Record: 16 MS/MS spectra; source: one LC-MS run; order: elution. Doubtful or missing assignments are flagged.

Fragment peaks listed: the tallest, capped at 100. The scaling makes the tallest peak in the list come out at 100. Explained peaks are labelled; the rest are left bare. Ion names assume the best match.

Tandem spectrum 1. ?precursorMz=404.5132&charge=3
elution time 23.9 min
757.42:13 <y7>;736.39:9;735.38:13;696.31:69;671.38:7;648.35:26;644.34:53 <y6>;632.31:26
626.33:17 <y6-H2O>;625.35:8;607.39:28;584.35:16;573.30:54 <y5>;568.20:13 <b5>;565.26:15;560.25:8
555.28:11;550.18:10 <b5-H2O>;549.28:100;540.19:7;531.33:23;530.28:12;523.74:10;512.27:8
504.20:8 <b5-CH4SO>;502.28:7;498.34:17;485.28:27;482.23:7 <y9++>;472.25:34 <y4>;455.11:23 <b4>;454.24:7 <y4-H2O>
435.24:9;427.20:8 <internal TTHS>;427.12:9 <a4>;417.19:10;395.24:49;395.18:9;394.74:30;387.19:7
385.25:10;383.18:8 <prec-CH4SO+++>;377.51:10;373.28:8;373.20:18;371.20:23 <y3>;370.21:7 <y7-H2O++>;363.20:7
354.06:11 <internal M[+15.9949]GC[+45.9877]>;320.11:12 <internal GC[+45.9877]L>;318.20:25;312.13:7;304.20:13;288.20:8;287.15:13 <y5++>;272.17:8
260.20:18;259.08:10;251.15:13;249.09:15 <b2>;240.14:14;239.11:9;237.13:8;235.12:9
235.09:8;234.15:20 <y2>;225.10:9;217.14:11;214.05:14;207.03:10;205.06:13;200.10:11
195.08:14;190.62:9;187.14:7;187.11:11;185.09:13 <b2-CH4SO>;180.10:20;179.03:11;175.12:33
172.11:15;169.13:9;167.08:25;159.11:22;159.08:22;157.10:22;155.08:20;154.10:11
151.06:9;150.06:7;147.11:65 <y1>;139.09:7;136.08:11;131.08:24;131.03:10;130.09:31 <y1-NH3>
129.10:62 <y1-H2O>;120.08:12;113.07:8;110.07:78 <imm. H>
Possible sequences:
1. TM[+15.9949]GC[+45.9877]LATTHSK	firm, 99%
Molecular formula: C47H82N14O17S3
Protein match: 4-aminobutyrate aminotransferase, mitochondrial (Abat, P50554)

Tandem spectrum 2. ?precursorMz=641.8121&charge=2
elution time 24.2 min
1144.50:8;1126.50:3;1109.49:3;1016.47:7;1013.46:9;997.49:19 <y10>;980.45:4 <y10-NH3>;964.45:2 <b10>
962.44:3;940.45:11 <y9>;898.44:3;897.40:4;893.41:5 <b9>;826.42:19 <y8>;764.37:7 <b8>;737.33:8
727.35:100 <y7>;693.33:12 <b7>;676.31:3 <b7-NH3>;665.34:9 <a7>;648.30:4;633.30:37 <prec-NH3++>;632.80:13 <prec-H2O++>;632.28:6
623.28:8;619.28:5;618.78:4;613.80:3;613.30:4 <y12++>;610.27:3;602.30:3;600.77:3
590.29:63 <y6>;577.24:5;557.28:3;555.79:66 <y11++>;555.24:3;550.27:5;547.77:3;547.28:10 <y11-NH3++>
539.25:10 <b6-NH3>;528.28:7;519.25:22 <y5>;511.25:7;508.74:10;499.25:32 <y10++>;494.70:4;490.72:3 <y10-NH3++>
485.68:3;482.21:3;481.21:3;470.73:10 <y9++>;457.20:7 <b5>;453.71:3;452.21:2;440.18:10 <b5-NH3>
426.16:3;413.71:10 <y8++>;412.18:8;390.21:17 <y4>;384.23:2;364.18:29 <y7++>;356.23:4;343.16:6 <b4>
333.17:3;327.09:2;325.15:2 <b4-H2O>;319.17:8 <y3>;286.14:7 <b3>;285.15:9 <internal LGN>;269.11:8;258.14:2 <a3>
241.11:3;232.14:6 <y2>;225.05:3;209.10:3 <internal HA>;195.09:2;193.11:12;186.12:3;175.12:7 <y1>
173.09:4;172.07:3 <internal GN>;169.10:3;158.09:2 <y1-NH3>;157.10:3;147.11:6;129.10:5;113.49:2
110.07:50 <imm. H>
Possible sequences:
1. GDLGNVHAEASGR	firm, 99%
Molecular formula: C51H83N19O20
Protein match: Copper chaperone for superoxide dismutase (Ccs, Q9JK72)

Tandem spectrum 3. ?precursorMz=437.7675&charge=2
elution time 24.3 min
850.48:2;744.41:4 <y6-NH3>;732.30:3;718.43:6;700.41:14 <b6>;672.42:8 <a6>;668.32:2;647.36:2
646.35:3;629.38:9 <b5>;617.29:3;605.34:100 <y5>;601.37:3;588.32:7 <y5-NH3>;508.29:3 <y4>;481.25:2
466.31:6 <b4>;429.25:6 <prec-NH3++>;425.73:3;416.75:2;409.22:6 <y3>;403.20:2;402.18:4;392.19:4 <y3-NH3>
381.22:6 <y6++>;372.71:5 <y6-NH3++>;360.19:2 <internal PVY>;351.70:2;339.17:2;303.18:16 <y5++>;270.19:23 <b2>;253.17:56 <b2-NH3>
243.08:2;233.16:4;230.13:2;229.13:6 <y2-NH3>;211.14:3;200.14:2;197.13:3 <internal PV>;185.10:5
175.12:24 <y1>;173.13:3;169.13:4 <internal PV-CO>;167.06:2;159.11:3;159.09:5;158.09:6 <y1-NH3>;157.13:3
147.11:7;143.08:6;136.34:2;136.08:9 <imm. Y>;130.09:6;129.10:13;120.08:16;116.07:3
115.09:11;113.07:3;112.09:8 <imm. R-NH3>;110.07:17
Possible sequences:
1. LRPVYAR	firm, 99%
Molecular formula: C40H67N13O9
Protein match: Exosome complex component MTR3 (Exosc6, D3ZW38)

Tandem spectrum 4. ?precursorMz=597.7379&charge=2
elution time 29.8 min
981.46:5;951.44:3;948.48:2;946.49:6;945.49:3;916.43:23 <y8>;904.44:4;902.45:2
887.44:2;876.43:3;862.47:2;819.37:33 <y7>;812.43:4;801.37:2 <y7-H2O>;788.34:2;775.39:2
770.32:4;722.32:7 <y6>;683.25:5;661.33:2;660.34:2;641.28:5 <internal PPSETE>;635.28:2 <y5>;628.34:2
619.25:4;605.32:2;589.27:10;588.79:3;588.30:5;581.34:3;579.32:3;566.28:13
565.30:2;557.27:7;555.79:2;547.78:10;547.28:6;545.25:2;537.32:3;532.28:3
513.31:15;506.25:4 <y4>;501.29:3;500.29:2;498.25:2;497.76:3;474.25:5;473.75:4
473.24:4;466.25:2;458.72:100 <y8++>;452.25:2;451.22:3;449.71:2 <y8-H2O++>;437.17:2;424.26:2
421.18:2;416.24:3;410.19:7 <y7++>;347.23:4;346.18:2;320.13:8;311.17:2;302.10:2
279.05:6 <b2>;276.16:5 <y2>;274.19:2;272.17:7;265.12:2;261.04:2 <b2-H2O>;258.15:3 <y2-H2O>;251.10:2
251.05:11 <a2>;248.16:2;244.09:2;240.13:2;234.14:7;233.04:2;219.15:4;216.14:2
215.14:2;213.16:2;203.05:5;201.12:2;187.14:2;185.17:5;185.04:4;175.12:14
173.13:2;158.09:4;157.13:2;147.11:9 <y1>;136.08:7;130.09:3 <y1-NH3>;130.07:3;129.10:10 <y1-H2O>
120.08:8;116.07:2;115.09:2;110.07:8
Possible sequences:
1. EC[+45.9877]PPSETEEK	firm, 99%
Molecular formula: C47H75N11O21S2
Protein match: Malonyl-CoA decarboxylase, mitochondrial (Mlycd, Q920F5)

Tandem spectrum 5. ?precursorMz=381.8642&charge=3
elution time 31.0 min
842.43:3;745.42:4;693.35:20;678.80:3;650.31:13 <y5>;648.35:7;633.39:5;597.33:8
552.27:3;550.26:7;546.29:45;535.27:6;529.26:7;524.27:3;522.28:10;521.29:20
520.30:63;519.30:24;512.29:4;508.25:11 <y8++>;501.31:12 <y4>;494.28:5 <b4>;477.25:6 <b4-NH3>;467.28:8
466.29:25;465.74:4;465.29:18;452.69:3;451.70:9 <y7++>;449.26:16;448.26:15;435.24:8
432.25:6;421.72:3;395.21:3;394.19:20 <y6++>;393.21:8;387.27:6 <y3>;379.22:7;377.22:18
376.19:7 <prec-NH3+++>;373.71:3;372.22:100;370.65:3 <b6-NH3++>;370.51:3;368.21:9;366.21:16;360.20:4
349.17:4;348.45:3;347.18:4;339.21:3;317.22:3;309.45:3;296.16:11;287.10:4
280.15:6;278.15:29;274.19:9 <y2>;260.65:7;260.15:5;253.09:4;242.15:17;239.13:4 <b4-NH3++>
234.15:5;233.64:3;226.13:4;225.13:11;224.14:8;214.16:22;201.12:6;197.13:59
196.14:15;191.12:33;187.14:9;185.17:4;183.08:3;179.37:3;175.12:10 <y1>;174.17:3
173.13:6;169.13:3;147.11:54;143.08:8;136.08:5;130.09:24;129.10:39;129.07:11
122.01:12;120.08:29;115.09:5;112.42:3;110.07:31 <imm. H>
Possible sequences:
1. KLDHC[+45.9877]NIVR	good, 90%
Molecular formula: C47H82N16O13S2

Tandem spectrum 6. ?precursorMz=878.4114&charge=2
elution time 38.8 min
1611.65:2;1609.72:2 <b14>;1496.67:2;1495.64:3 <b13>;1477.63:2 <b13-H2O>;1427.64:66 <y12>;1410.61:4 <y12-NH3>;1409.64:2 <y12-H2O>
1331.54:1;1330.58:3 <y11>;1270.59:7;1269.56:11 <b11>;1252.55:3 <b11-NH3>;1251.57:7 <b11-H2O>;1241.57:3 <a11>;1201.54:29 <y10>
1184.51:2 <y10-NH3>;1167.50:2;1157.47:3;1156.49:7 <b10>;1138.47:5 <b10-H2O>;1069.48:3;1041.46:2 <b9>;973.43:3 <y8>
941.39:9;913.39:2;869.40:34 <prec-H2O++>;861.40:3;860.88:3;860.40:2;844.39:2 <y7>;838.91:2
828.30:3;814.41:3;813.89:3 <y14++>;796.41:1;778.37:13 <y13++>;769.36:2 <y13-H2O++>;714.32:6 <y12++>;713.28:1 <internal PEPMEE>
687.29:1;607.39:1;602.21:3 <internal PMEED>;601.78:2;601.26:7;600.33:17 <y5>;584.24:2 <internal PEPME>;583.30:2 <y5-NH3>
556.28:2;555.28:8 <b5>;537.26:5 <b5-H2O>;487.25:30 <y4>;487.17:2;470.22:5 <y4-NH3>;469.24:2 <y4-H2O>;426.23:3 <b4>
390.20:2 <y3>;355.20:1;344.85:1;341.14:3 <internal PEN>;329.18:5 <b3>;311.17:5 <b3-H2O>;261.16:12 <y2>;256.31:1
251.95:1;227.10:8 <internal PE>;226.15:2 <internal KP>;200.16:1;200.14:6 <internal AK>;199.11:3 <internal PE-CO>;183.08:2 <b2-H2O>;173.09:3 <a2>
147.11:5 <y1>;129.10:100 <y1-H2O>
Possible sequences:
1. EAKPEPMEEDLPENK	firm, 99%
Molecular formula: C74H118N18O29S
Protein match: Stress-induced-phosphoprotein 1 (Stip1, O35814)

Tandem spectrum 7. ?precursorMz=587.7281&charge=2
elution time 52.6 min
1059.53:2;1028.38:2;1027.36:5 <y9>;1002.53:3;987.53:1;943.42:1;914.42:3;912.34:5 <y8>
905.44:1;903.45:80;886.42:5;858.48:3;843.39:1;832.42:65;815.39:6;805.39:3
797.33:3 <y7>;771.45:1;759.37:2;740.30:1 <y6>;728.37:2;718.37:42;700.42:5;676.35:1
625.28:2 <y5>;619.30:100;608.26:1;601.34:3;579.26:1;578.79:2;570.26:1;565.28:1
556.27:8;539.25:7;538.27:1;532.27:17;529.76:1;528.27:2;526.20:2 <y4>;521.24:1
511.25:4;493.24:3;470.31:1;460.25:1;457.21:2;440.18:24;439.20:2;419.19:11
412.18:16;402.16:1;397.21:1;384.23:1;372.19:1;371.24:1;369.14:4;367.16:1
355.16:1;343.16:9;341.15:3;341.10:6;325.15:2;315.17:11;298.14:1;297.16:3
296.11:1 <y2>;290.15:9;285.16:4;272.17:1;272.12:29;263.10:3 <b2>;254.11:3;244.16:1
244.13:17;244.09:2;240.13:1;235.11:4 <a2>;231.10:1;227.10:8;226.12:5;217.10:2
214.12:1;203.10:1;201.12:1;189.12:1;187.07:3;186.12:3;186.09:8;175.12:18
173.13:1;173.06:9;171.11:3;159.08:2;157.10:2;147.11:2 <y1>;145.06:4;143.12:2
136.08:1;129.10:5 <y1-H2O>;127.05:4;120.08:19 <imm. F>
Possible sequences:
1. FDDGDVTEC[+45.9877]K	good, 90%
Molecular formula: C47H71N11O20S2
Likely co-fragmented peptide: GEESAVMVVPR, 2+, precursor 587.30. Ions: y1 at 175.12; b2 at 187.07; y3 at 371.24; y4 at 470.31; y6 at 700.42; y9 at 987.53

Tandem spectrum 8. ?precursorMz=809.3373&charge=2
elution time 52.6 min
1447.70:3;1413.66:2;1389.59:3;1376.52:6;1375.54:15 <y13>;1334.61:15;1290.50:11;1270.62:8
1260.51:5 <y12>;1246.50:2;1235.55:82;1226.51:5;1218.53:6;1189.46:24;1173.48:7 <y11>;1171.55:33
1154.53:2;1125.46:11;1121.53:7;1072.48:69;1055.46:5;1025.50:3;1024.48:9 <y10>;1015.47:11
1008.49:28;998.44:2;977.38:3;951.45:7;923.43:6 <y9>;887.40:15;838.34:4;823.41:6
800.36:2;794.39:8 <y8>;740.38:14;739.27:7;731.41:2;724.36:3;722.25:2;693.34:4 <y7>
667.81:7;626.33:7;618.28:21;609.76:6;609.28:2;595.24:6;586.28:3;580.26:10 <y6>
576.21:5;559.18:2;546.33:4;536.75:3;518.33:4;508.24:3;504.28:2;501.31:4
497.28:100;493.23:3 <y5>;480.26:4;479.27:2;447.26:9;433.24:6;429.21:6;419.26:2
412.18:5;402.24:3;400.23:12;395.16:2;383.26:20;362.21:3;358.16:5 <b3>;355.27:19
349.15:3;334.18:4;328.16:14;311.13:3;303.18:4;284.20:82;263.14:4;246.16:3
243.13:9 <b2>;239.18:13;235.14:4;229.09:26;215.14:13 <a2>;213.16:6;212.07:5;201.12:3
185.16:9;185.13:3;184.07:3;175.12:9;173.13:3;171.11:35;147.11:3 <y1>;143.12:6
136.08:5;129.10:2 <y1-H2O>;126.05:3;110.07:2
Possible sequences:
1. LEDSC[+45.9877]TETISSSGDK	good, 90%
Molecular formula: C62H104N16O30S2
Protein match: A-kinase anchor protein 1, mitochondrial (Akap1, O88884)
Likely co-fragmented peptide: VALVYGQM[+15.9949]NEPPGAR, 2+, precursor 809.41. Ions: b2 at 171.11; y1 at 175.12; y2 at 246.16; b3 at 284.20; y3 at 303.18; b4 at 383.26; y4 at 400.23; y5 at 497.28; b5 at 546.33; y6 at 626.33; b7 at 731.41; y8 at 887.40; y9 at 1015.47; y10 at 1072.48; b10 at 1121.53; y11 at 1235.55; y12 at 1334.61; y13 at 1447.70

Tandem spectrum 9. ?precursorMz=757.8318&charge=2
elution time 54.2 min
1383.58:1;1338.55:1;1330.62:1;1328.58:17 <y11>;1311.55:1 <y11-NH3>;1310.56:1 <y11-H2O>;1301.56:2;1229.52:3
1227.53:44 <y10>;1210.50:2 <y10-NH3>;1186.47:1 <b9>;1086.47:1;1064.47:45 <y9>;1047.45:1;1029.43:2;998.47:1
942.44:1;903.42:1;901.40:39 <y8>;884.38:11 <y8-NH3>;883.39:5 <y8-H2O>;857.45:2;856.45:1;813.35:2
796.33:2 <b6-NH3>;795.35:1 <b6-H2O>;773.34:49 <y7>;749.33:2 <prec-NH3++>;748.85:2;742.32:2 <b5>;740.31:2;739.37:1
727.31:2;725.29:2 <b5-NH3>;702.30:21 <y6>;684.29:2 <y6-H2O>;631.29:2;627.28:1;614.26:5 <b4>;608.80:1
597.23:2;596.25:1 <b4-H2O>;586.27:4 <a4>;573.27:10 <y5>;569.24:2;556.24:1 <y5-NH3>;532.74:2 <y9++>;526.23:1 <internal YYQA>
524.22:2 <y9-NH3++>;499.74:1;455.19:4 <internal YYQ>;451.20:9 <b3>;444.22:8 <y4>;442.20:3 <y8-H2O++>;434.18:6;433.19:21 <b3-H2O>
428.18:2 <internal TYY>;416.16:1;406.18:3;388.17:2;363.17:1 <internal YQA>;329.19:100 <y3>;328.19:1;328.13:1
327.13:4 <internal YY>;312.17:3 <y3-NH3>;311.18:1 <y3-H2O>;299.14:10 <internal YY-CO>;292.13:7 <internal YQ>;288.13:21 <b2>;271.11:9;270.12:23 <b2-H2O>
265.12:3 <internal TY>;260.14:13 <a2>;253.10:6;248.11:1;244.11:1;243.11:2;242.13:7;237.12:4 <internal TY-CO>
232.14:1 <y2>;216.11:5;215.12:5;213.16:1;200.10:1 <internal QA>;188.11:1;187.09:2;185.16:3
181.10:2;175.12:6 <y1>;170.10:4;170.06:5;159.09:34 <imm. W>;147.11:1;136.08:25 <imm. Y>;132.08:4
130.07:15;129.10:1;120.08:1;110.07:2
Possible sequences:
1. WTYYQAEEDPGR	firm, 99%
Molecular formula: C68H91N17O23
Protein match: Lanosterol synthase (Lss, P48450)

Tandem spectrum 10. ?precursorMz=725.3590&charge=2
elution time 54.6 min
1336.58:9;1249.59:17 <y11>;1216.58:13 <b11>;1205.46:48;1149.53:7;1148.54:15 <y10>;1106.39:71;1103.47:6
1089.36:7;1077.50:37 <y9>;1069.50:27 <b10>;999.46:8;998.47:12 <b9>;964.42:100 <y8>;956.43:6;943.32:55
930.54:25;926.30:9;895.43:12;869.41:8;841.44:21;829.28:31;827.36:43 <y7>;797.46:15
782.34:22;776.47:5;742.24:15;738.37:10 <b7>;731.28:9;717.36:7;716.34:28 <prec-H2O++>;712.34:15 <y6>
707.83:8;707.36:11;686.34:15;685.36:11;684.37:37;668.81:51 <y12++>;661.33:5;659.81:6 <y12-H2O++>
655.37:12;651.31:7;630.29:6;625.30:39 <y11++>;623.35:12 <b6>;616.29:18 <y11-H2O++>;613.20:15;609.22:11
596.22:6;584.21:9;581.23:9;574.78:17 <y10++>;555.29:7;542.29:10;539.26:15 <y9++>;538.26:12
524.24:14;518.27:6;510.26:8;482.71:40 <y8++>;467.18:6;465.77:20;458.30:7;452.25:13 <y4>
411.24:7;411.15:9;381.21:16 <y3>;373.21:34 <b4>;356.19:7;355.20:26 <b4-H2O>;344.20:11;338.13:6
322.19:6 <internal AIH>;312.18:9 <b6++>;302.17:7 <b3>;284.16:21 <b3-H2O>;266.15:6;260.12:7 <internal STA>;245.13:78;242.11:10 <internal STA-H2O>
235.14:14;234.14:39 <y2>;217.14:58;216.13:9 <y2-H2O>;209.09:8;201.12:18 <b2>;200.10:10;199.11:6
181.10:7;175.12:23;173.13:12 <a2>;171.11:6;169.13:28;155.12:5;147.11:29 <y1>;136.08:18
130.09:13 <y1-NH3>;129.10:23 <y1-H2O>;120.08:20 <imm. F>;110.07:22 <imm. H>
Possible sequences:
1. ISTAIHDMEAFSK	firm, 99%
Molecular formula: C63H100N16O21S
Protein match: Deoxynucleoside triphosphate triphosphohydrolase SAMHD1 (Samhd1, D3Z898)

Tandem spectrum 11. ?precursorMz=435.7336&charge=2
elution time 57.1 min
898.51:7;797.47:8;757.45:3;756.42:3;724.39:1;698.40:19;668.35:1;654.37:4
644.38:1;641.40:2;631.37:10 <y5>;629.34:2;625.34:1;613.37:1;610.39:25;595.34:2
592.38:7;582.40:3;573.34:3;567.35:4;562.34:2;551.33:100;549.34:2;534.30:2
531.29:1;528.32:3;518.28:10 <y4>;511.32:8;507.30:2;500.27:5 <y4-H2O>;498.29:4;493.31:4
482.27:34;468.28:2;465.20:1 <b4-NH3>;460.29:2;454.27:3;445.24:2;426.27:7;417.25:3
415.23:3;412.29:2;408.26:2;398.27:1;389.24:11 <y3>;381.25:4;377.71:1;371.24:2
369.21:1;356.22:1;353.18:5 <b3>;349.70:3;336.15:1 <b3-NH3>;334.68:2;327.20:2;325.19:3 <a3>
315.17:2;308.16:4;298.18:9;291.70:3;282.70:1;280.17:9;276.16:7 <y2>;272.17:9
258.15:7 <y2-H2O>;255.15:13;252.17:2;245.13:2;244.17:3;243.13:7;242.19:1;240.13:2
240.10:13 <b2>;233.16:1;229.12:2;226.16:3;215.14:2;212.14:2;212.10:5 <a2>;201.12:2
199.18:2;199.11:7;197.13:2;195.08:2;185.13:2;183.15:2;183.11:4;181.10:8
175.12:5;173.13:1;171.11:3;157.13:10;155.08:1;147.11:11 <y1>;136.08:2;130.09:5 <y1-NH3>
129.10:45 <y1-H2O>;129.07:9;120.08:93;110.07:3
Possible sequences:
1. [-17.0265]-QQLELEK	good, 90%
Molecular formula: C38H63N9O14

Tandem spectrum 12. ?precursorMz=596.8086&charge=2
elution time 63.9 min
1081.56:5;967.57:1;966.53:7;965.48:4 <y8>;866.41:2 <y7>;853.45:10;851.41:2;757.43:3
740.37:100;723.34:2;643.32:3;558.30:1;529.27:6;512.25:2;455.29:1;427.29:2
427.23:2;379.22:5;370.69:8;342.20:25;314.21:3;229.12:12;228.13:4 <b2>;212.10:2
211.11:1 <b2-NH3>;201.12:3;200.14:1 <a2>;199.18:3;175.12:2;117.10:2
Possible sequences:
1. VQVC[+45.9877]LEQSLK	tentative, 60%

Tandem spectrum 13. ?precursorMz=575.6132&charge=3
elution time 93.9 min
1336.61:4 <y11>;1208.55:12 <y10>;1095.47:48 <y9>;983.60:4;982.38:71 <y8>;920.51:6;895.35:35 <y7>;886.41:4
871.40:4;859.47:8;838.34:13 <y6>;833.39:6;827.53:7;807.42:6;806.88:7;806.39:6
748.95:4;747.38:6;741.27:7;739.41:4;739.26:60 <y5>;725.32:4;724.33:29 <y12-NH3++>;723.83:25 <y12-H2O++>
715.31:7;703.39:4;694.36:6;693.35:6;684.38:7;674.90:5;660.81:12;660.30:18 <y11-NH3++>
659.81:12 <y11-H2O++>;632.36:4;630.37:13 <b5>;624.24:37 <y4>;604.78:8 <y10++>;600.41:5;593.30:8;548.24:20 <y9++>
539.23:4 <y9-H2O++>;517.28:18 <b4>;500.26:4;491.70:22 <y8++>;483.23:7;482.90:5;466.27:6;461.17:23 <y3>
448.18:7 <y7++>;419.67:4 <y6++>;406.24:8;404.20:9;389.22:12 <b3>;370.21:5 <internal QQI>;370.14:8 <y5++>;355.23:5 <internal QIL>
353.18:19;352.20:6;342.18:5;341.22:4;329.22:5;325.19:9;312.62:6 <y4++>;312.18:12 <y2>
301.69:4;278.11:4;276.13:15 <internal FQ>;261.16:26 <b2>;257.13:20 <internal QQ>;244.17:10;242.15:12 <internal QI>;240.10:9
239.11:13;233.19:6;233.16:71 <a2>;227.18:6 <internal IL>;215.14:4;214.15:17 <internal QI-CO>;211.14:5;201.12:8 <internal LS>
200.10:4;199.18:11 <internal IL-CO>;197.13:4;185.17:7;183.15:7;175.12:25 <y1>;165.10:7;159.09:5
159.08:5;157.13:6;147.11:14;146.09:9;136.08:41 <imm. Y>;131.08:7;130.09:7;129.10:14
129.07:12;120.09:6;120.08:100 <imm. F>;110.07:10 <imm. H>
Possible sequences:
1. LFQQILSGVDYC[+45.9877]HR	firm, 99%
Molecular formula: C76H117N21O21S2
Protein match: 5'-AMP-activated protein kinase catalytic subunit alpha-1 (Prkaa1, P54645)

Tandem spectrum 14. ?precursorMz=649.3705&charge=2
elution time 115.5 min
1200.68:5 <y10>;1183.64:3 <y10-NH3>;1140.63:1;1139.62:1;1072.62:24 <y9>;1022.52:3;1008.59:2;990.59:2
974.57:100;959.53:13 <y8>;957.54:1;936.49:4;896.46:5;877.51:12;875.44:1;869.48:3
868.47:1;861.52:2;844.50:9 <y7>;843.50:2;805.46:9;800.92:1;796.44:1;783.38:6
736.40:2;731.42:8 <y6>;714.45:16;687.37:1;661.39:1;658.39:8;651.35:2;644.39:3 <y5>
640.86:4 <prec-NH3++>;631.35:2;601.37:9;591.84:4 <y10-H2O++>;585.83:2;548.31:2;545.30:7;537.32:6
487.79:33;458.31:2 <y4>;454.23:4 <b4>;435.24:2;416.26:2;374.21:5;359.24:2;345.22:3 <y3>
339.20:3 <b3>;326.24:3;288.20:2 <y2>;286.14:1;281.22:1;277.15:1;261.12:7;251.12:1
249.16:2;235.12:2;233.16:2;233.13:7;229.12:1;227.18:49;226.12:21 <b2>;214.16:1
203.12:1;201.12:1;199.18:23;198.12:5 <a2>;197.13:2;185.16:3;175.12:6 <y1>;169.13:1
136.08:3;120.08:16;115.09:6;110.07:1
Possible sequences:
1. PQLDLSWLGLR	firm, 99%
Molecular formula: C60H96N16O16
Protein match: Cytochrome P450 4F4 (Cyp4f4, P51869)

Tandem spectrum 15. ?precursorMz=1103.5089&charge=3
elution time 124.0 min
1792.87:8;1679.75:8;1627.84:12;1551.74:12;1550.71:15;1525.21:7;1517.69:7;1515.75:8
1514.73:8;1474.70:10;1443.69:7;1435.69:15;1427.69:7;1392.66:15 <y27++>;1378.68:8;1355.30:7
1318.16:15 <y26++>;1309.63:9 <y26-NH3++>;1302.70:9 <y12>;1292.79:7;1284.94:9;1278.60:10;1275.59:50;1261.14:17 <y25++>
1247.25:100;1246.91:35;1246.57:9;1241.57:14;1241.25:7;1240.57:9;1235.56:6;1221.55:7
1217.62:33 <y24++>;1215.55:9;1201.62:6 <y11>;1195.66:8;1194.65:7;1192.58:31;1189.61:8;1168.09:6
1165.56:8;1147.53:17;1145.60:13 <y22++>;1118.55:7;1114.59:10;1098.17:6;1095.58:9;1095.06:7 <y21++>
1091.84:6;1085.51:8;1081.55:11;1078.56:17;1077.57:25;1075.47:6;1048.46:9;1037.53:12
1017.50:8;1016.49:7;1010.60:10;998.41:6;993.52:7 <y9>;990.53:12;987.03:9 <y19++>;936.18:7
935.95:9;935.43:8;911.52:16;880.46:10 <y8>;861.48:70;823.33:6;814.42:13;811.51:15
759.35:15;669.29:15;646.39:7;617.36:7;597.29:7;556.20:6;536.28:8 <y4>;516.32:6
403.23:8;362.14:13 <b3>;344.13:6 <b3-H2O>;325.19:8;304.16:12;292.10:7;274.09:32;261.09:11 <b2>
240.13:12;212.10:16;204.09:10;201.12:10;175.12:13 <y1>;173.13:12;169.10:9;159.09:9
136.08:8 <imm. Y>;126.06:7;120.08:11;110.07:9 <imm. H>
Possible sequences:
1. METYC[+45.9877]NSGSTDTSSVINAVTHALTAATPYTR	firm, 99%
Molecular formula: C137H218N38O51S3
Protein match: D-beta-hydroxybutyrate dehydrogenase, mitochondrial (Bdh1, P29147)

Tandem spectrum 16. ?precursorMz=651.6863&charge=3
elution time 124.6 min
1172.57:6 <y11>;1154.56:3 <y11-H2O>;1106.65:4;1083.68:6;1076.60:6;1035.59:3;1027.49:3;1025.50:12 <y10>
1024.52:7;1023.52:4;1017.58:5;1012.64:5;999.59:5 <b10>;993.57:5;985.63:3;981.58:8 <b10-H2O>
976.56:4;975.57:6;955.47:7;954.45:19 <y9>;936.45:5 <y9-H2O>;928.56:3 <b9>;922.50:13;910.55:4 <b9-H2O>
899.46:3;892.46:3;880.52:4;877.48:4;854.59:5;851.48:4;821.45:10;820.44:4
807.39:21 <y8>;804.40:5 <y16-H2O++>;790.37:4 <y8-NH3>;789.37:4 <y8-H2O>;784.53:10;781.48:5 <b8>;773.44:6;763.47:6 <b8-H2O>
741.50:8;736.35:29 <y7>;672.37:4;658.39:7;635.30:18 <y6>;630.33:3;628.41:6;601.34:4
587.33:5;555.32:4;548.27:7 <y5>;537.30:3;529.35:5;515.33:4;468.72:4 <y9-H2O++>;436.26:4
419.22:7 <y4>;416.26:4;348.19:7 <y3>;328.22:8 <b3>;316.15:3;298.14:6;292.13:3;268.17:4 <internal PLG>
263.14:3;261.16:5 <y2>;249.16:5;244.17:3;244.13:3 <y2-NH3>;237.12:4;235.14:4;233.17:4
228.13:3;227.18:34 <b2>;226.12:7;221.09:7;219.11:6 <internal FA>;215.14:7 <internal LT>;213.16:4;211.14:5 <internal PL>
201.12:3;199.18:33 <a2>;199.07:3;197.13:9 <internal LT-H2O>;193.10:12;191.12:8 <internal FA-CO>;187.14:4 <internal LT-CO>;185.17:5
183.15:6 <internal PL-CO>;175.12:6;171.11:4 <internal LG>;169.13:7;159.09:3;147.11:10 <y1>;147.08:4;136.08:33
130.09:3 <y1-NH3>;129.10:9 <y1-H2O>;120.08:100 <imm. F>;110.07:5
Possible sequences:
1. LLTPLGSVFAFATSEASNK	firm, 99%
Molecular formula: C89H141N21O28
Protein match: Glycolipid transfer protein domain containing 2 (Gltpd2, A0A8I5Y8A9)
Likely co-fragmented peptide: GYADIVQLLLAK, 2+, precursor 652.39. Ions: b2 at 221.09; b3 at 292.13; y7 at 784.53; y9 at 1012.64; y10 at 1083.68

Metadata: Species sampled: Rattus norvegicus. The sample: strain: BXH6 recombinant inbred; material: liver; genotype: Tuft1 nonsense mutant. The proteins had been digested by trypsin. Instrument and fragmentation method: Orbitrap Exploris 480, HCD.